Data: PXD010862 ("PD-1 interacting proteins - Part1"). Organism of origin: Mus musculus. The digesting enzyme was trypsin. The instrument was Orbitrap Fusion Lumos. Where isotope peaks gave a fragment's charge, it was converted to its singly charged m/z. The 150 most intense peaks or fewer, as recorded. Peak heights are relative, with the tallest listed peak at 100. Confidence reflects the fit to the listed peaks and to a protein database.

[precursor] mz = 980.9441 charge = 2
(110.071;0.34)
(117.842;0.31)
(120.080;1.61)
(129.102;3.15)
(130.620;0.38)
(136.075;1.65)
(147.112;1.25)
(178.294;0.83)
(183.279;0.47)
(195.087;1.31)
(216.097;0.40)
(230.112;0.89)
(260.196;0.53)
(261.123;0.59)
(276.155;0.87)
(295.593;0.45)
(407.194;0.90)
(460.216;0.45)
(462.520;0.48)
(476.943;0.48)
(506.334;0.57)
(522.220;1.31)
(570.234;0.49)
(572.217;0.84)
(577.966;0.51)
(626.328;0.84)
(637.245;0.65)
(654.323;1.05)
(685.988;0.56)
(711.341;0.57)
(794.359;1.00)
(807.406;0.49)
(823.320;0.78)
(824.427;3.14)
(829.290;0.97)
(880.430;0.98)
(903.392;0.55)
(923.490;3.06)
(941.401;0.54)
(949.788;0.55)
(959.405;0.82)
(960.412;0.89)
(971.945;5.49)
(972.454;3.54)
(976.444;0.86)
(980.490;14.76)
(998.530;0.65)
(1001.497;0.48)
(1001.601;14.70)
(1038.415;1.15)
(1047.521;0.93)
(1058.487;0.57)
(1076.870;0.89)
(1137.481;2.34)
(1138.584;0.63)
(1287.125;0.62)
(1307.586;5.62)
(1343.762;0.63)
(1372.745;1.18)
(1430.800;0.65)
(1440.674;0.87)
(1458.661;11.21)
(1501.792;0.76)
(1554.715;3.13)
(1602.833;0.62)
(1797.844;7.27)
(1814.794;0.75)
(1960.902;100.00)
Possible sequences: unidentified